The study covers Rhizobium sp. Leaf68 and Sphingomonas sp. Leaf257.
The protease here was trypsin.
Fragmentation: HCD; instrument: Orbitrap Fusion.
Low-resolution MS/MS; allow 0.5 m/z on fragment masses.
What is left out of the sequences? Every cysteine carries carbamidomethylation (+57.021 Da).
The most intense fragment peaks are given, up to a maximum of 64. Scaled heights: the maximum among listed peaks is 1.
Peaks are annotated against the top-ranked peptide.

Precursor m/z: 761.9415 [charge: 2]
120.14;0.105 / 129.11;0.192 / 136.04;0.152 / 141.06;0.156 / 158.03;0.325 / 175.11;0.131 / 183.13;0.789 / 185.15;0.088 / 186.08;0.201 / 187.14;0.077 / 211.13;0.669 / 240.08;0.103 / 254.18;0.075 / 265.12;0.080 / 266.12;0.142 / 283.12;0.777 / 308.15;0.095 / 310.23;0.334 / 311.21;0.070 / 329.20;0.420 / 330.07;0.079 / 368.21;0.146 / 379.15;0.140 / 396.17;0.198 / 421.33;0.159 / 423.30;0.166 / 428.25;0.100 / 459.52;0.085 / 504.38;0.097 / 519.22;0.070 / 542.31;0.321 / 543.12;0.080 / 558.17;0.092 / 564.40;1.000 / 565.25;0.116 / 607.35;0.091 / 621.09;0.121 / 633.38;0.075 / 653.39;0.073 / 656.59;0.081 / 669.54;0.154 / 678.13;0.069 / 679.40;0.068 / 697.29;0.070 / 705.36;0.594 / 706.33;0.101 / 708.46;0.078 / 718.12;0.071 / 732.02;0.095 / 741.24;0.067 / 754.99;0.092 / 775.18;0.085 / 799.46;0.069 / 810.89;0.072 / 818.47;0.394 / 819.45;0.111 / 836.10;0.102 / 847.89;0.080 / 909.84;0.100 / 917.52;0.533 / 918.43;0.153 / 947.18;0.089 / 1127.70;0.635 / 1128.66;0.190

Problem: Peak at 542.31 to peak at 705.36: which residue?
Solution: Subtraction gives 163.05, which matches the residue mass of tyrosine (Y) (163.06).

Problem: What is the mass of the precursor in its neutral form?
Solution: 1521.868 Da, found by subtracting 1.00728 from the m/z and multiplying the difference by 2.

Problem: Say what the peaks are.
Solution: 564.40 is y10²⁺, 283.12 is b3, 1127.70 is y10, 705.36 is y6, 917.52 is y8, 329.20 is y3, 818.47 is y7, 158.03 is a2, 542.31 is y5, 186.08 is b2, 396.17 is b4, 1128.66 is y10 isotope, 669.54 is y12²⁺, 918.43 is y8 isotope, 136.04 is imm. Y, 368.21 is a4, 266.12 is b3-NH3, 379.15 is b4-NH3, 175.11 is y1, 621.09 is y11²⁺, 819.45 is y7 isotope, 706.33 is y6 isotope, 428.25 is y4, 459.52 is y8²⁺, 265.12 is b3-H2O, 543.12 is y5 isotope

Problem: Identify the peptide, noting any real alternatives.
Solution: NAPLPIVLYNVPGR
Reliability: 99%

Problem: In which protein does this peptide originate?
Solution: 4-hydroxy-tetrahydrodipicolinate synthase (dapA, A0ABU5LL65, Sphingomonas sanguinis), residues 130 to 143.

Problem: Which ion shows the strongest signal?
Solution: Assignment for m/z 564.40: y10²⁺, i.e. the last 10 residues (PIVLYNVPGR), charge 2+.

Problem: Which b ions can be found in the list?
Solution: b2, b3 and b4.